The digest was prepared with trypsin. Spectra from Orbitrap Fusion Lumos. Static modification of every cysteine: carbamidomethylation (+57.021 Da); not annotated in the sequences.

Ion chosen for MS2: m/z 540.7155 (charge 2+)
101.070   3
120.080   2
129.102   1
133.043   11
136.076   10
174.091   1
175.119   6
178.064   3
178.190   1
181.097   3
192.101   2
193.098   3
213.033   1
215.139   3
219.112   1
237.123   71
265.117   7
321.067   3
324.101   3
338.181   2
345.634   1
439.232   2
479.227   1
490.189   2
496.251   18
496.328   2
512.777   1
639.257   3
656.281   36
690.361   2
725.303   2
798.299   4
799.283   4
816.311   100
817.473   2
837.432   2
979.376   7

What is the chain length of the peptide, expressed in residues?
Residue count: 8.

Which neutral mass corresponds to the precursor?
(m/z − 1.00728) × 2 = 1079.416 Da.

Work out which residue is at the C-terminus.
It is arginine (R).

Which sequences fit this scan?
TYCCGTYR
P(correct): 99%
Close rivals: none

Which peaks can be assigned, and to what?
175.12 = y1+ | 338.18 = y2+ | 439.23 = y3+ | 496.25 = y4+ | 656.28 = y5+ | 816.31 = y6+ | 979.38 = y7+ | 490.19 = y7++ | 265.12 = b2+ | 479.23 = y4-NH3+ | 639.26 = y5-NH3+ | 798.30 = y6-H2O+ | 799.28 = y6-NH3+ | 237.12 = a2+ | 321.07 = internal CC | 324.10 = internal YC | 133.04 = imm. C(cam) | 136.08 = imm. Y

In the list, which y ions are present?
y1, y2, y3, y4, y5, y6 and y7.

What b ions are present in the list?
b2.